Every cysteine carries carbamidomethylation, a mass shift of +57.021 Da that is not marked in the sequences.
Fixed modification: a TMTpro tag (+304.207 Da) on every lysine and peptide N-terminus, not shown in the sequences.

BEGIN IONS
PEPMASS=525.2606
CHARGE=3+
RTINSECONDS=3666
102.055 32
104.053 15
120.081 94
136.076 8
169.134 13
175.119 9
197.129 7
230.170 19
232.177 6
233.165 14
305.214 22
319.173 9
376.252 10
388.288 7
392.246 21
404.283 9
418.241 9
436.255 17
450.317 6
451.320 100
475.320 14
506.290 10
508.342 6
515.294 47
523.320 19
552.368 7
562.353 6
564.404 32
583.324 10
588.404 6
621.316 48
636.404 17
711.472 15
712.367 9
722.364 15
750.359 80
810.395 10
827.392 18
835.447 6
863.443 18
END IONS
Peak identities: [(175.119, "y1 +R"), (319.173, "y3 +SG"), (418.241, "y4 +V"), (515.294, "y5 +P"), (436.255, "b1 +M"), (583.324, "b2 +F"), (712.367, "b3 +E"), (827.392, "b4 +D"), (102.055, "immonium E"), (104.053, "immonium M"), (120.081, "immonium F"), (305.214, "whole tag")]
Candidates, best first: {"MFEDTMPVSGR": 0.99}
Explained intensity: 35% | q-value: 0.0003 | Order taken from the database: T5-M6, S9-G10

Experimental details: This sample is of Arabidopsis thaliana origin. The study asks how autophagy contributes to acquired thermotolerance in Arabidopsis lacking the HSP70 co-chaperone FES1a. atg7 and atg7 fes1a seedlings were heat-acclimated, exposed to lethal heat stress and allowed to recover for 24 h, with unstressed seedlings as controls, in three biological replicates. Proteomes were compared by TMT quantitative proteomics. Conditions of this sample: material: seedlings; medium: MS solid medium. The proteins had been digested by trypsin. Acquired on Q Exactive HF with HCD.